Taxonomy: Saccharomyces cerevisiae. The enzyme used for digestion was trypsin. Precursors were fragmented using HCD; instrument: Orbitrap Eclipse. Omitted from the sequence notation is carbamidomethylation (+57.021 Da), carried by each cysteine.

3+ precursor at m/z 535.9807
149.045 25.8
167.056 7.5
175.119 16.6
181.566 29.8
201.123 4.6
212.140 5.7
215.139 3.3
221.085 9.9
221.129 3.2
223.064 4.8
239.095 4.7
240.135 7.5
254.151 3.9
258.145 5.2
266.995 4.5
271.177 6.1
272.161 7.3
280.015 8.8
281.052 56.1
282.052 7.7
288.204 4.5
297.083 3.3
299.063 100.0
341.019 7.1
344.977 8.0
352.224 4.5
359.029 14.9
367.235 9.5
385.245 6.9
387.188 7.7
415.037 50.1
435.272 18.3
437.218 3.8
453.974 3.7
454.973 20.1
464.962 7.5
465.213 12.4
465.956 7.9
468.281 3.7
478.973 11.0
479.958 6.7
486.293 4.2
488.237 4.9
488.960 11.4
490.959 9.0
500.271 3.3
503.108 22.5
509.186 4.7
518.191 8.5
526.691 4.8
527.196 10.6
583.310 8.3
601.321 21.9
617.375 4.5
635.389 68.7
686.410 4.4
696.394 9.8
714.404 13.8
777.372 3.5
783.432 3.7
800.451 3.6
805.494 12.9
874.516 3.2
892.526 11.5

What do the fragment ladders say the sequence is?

The precursor m/z of 535.9807 at charge 3+ translates to a neutral mass of 1604.920 Da.

The y ladder begins at 19.018 (water plus a proton) and is read from the C-terminus:
y1 175.119: +156.101 = R
y2 288.204: +113.085 = L/I
y3 435.272: +147.068 = F
y5 635.389: +200.117 = perhaps L/I + S, or T + V (order unknown)
y(n) 805.494: +170.105 = perhaps A + V, or G + L/I (order unknown)
y(n) 892.526: +87.032 = S
Gap between the last y ion and the whole peptide (MH+): 713.40 = a stretch that the mass alone does not identify

b fragments, read from the N-terminus, starting with one proton (1.007):
b2 215.139: +214.132 = perhaps L/I + T (order unknown)
b(n) 385.245: +170.106 = perhaps A + V, or G + L/I (order unknown)
b(n) 486.293: +101.048 = T
b(n) 601.321: +115.028 = D
b(n) 714.404: +113.083 = L/I

These steps get as far as (214.132 Da)(170.106 Da)TDLS(170.105 Da)(200.117 Da)FLR, leaving the gaps open. Any L could be I.

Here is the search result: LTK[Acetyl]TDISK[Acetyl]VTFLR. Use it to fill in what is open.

214.132 = LT (calculated 214.132)
170.106 = K[Acetyl] (calculated 170.106)
170.105 = K[Acetyl] (calculated 170.106)
200.117 = VT (calculated 200.116)
Peptide mass: 1604.914 Da (calculated).

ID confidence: highly likely, 90%
Fragment assignments:
y1 175.119
b2 215.139
y2-NH3 271.177
y2 288.204
b3-H2O 367.235
b3 385.245
internal K[Acetyl]TD 387.188
y3 435.272
b4-H2O 468.281
b4 486.293
internal TK[Acetyl]TD 488.237
internal K[Acetyl]TDI 500.271
b5-H2O 583.310
b5 601.321
y5-H2O 617.375
y5 635.389
a6 686.410
y11^2 696.394
b6 714.404
b7-H2O 783.432
y6 805.494
y7-H2O 874.516
y7 892.526